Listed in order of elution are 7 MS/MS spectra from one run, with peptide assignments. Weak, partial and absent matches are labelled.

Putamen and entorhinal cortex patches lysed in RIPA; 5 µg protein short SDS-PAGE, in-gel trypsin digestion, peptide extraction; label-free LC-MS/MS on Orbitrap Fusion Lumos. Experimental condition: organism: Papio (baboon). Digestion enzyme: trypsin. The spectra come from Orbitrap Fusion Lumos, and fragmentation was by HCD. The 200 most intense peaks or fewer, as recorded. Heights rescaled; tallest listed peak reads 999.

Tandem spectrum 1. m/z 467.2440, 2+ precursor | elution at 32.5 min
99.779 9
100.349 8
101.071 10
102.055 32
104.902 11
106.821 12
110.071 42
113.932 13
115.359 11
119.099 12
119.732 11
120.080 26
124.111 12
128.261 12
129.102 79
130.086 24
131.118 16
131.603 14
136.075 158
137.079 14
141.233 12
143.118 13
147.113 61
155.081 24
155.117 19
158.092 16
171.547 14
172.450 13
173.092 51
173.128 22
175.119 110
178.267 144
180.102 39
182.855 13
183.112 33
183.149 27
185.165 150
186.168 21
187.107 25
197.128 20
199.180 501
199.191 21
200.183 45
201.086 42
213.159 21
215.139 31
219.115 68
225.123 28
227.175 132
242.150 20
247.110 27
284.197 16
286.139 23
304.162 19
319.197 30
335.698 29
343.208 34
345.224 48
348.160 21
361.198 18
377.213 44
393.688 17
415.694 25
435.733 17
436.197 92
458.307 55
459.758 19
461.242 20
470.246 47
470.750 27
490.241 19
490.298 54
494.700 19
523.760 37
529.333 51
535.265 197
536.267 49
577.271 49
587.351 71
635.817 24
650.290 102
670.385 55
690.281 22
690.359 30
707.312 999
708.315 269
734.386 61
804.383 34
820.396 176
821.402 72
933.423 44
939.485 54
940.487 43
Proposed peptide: LLGDVSC[Propionamide]R, 75%
Annotation:
158.092 y1-NH3
175.119 y1
187.107 int(VS)
199.180 a2
200.183 a2 isotope
227.175 b2
284.197 b3
286.139 int(LGD)
436.197 y3
535.265 y4
536.267 y4 isotope
650.290 y5
690.281 y6-NH3
707.312 y6
708.315 y6 isotope
820.396 y7
821.402 y7 isotope

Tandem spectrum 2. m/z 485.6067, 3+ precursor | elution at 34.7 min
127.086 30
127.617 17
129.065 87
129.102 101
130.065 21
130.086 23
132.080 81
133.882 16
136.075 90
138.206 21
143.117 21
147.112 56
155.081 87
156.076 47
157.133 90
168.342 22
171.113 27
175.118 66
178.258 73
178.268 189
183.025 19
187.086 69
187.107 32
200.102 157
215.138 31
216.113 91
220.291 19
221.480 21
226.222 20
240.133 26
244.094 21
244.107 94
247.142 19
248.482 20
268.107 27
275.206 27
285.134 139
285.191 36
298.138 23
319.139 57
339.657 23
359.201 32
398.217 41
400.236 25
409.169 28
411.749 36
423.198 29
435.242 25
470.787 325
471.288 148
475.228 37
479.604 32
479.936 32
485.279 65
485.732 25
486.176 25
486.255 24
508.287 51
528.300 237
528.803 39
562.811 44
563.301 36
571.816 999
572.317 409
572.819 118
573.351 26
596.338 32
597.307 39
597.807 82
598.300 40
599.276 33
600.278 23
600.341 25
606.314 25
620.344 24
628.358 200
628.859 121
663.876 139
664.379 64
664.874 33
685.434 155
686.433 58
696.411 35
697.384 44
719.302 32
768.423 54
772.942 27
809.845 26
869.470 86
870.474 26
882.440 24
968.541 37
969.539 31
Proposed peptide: GAAISN[Deamidated]NIVVRPSR, 95%
Error: -1.3 ppm | Protein match: Neuronal cell adhesion molecule (NRCAM, A0A2I3LP58) | Residues whose order the peaks leave open: G1-A2, N7-R11, P12-S13
Annotation:
129.065 b2
175.118 y1
200.102 b3
359.201 y3
470.787 y8++
471.288 y8++ isotope
479.604 precursor-H2O+++
479.936 precursor-H2O+++ isotope
528.300 y9++
528.803 y9++ isotope
562.811 y10-H2O++
563.301 y10-NH3++
571.816 y10++
572.317 y10++ isotope
572.819 y10++ 2nd isotope
628.358 y11++
628.859 y11++ isotope
663.876 y12++
664.379 y12++ isotope
696.411 y6-NH3

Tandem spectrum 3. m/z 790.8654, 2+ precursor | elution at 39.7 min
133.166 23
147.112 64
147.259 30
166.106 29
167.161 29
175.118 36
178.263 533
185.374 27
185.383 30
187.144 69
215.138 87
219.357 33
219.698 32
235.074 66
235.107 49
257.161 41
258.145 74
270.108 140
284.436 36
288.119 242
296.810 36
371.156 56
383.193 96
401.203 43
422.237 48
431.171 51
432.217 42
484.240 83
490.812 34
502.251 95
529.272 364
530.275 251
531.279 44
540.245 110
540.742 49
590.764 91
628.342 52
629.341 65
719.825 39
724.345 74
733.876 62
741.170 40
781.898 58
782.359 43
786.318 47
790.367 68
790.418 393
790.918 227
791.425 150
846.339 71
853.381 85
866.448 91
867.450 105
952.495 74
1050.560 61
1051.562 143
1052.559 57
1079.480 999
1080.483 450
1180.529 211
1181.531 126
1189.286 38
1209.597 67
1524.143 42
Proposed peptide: ADTLTPEEC[Propionamide]QQFK, 70%
Annotation:
147.112 y1
187.144 int(TL-CO)
215.138 int(TL)
270.108 b3-H2O
288.119 b3
383.193 b4-H2O
401.203 b4
422.237 y3
431.171 int(C[Propionamide]QQ)
484.240 b5-H2O
502.251 b5
540.245 y8++
540.742 y8++ isotope
590.764 y9++
724.345 y5
782.359 precursor-NH3++
853.381 y6
1079.480 y8
1080.483 y8 isotope
1180.529 y9
1181.531 y9 isotope

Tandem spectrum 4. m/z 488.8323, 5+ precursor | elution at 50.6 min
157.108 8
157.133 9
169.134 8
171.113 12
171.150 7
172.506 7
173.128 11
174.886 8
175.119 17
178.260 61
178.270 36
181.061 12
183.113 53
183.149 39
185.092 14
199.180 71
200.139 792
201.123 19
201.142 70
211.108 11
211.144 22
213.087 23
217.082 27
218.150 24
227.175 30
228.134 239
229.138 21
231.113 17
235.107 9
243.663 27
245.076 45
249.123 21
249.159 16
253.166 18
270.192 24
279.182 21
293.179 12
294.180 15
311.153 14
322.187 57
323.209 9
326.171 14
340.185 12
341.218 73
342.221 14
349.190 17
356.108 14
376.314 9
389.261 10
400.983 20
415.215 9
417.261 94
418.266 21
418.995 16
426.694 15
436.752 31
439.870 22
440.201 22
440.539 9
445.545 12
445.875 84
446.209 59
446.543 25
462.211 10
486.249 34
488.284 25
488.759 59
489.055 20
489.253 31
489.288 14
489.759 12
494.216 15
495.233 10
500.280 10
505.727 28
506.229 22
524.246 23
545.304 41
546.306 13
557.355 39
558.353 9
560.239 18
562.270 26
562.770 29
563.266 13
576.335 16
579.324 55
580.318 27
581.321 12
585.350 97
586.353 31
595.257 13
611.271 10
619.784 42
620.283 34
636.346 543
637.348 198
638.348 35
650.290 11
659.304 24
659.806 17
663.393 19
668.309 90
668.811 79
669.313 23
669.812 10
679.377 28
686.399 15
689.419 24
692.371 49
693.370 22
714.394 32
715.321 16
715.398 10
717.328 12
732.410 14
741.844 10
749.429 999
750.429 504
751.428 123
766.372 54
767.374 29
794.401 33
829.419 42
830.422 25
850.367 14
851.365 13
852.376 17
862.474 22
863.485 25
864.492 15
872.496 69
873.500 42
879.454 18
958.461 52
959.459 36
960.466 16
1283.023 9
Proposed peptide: LRFPAEDEFPDLSAHNN[Deamidated]HMAK, 50% / LRFPAEDEFPDLSAHN[Deamidated]NHMAK, 50%
These differ only in where the modification sits.
Protein match: Creatine kinase B-type (CKB, A0A096NJY5)
Annotation for the first candidate:
200.139 y2-H2O
201.123 y2-NH3
201.142 y2-H2O isotope
218.150 y2
253.166 b2-NH3
270.192 b2
293.179 b5++
349.190 y3
415.215 b7++
417.261 b3
418.266 b3 isotope
426.694 y7++
445.875 y12+++
446.209 y12+++ isotope
446.543 y12+++ 2nd isotope
462.211 y8++
486.249 y4
505.727 y9++
506.229 y9++ isotope
557.355 a5
558.353 a5 isotope
562.270 y10++
562.770 y10++ isotope
585.350 b5
586.353 b5 isotope
611.271 y11-NH3++
619.784 y11++
620.283 y11++ isotope
659.304 b11++
659.806 b11++ isotope
668.309 y12++
668.811 y12++ isotope
669.313 y12++ 2nd isotope
669.812 y12++ 3rd isotope
686.399 a6
714.394 b6
715.321 y6
715.398 b6 isotope
741.844 y13++
829.419 b7
830.422 b7 isotope
852.376 y7
958.461 b8
959.459 b8 isotope
960.466 b8 2nd isotope

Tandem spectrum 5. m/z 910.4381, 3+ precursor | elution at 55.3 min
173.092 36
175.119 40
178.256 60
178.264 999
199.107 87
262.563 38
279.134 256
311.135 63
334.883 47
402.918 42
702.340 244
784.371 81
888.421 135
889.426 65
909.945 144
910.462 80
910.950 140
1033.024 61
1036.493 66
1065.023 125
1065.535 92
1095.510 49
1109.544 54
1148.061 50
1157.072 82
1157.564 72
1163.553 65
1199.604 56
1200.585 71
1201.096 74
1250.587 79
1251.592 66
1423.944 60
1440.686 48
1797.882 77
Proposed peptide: EAQSPSPPHPISM[Oxidation]GPPTLWPETEAR selected as M+1, 90%
Protein match: Microtubule associated protein 1A (MAP1A, A0A096NSP2) | Residues whose order the peaks leave open: E1-Q3, P5-S6, P7-H9, P10-P15, P16-L18, P20-A24
Annotation:
173.092 a2
175.119 y1
311.135 b3-H2O
702.340 y6
888.421 y7
889.426 y7 isotope
1033.024 y19-CH4SO++
1065.023 y19++
1148.061 y21-H2O++
1157.072 y21++
1157.564 y21++ isotope
1199.604 y10
1200.585 y22++
1201.096 y22++ isotope
1797.882 y16

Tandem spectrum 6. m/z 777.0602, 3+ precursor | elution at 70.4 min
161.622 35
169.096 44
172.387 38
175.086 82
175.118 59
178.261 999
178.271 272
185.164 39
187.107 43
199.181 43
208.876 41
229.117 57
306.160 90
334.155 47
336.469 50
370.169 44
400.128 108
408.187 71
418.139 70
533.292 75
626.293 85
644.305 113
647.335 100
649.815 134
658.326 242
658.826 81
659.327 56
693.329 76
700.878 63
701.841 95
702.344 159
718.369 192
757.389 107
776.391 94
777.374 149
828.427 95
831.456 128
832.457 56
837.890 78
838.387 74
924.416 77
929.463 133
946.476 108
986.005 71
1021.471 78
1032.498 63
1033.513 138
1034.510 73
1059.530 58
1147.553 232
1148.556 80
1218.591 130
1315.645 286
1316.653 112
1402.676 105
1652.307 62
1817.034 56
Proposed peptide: E[Methyl]NC[Carbamidomethyl]LILAVSPANSDLANSDALK, 90%
Error: -1.9 ppm | Protein match: Dynamin-1 (DNM1, A0A2I3N543) | Residues whose order the peaks leave open: E1-C3, S18-K22
Annotation:
169.096 int(PA)
187.107 int(VS)
229.117 int(DL)
370.169 int(SPAN)
400.128 b3-H2O
418.139 b3
533.292 y5
626.293 b5-H2O
644.305 b5
647.335 y6
649.815 y13-NH3++
658.326 y13++
658.826 y13++ isotope
659.327 y13++ 2nd isotope
693.329 y14-NH3++
701.841 y14++
702.344 y14++ isotope
718.369 y7
757.389 b6
828.427 b7
831.456 y8
832.457 y8 isotope
929.463 y9-NH3
946.476 y9
1033.513 y10
1034.510 y10 isotope
1147.553 y11
1148.556 y11 isotope
1218.591 y12
1315.645 y13
1316.653 y13 isotope
1402.676 y14

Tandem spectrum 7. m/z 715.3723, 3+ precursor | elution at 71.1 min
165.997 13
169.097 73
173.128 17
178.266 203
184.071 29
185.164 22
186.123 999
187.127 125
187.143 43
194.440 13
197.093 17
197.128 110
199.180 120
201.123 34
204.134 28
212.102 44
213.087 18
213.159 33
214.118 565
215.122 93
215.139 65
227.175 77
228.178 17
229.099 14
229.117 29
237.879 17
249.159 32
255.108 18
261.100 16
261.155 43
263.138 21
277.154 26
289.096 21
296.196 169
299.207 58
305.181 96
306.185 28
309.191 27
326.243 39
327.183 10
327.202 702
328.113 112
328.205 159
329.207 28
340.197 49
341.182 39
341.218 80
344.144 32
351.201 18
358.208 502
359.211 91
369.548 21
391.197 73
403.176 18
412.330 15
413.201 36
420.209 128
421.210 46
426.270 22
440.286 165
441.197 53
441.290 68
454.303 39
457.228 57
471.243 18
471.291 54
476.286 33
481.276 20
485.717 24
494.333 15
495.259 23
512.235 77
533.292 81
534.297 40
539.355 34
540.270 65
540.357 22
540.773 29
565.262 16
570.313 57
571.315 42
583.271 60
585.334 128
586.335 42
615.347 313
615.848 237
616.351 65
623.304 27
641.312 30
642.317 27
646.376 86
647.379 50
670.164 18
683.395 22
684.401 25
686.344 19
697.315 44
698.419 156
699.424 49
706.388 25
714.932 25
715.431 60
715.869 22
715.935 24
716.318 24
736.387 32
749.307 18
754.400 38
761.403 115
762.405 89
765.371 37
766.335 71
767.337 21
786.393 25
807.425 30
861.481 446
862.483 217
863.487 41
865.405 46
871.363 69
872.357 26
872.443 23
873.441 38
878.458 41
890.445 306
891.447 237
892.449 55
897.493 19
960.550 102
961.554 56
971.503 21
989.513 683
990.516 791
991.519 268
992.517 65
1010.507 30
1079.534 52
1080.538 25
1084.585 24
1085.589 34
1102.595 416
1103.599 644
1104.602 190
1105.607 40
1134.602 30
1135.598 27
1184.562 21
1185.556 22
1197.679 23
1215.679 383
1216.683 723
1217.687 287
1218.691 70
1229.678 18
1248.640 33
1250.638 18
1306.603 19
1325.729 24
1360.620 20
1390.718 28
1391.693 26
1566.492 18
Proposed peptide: LTVPDDIAANC[Propionamide]VYLNIPNK, 90%
Error: -1.5 ppm | Residues whose order the peaks leave open: L1-T2, V3-D6, N18-K19
Annotation:
187.143 a2
197.128 b2-H2O
215.139 b2
261.155 y2
296.196 b3-H2O
340.197 y3-H2O
341.182 y3-NH3
358.208 y3
359.211 y3 isotope
471.291 y4
585.334 y5
586.335 y5 isotope
623.304 b6-H2O
641.312 b6
698.419 y6
699.424 y6 isotope
736.387 b7-H2O
754.400 b7
807.425 b8-H2O
861.481 y7
862.483 y7 isotope
863.487 y7 2nd isotope
878.458 b9-H2O
960.550 y8
961.554 y8 isotope
1010.507 b10
1134.602 y9
1135.598 y9 isotope
1184.562 b11
1185.556 b11 isotope
1248.640 y10
1390.718 y12